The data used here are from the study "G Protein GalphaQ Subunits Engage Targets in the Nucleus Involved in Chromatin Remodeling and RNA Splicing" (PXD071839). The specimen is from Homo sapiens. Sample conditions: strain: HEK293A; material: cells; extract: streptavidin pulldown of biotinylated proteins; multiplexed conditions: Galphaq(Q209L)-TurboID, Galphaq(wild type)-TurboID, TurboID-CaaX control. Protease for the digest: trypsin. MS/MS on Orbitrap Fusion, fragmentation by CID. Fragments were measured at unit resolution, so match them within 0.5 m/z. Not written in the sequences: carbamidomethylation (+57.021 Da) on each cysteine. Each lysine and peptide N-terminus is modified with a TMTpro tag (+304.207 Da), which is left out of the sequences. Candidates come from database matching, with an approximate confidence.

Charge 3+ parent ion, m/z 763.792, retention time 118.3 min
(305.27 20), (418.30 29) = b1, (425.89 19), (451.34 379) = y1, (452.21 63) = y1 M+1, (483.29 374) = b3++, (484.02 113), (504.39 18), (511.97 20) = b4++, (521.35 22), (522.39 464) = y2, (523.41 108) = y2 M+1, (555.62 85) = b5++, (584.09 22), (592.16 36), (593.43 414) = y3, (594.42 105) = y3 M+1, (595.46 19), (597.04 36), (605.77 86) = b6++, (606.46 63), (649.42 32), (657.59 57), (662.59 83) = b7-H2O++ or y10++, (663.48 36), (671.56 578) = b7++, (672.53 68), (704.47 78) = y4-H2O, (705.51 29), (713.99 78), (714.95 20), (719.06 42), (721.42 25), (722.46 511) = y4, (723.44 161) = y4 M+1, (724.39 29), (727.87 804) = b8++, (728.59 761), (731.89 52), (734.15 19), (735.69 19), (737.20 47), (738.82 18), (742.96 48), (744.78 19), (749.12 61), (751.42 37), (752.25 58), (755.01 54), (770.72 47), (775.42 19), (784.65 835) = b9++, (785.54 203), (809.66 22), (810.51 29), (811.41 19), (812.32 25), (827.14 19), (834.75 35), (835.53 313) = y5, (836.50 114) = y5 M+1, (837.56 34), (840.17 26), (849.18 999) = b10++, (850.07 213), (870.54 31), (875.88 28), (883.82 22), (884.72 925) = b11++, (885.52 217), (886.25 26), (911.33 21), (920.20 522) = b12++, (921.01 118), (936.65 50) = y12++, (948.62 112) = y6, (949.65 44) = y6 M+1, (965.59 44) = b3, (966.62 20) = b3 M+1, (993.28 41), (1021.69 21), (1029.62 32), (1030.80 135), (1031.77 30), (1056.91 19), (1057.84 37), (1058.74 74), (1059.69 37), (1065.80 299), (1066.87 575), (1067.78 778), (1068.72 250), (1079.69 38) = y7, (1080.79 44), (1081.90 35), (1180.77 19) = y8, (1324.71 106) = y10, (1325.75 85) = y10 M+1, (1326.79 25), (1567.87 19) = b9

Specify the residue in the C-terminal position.
K (lysine).

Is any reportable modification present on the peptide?
Negative.

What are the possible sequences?
LKDGSTMLIEAAK
Match confidence: 99%
Next best: none found

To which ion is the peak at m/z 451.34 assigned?
The peak at m/z 451.34 is assigned to y1, which represents the last residue (K), charge 1+.

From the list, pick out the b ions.
b1, b3, b4, b5, b6, b7, b8, b9, b10, b11 and b12.

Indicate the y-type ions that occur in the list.
y1, y2, y3, y4, y5, y6, y7, y8, y10 and y12.